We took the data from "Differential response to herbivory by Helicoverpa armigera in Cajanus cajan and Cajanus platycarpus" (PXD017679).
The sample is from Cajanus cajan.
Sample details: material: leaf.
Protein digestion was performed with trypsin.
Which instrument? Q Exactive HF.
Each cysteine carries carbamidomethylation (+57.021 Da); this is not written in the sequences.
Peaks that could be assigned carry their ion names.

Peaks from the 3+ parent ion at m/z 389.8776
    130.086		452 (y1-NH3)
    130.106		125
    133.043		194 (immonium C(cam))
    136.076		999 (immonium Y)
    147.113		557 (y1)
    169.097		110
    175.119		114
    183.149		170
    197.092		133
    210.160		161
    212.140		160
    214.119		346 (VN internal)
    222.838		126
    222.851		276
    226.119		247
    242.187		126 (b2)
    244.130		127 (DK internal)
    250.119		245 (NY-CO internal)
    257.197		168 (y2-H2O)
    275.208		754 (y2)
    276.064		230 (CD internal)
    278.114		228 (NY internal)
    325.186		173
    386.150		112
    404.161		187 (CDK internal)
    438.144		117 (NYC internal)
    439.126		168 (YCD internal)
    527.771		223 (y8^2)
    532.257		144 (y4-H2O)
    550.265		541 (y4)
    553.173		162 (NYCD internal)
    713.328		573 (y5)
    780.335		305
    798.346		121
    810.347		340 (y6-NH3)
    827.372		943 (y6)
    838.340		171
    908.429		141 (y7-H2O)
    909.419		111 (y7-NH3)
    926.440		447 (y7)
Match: IKVNYCDKK
Conf.: 0.99
Modifications: only the fixed ones | Chemical formula: C51H86N14O15S | Intensity explained: 77% | Bond coverage: 7 of 8 | Observed mass: 1166.611 Da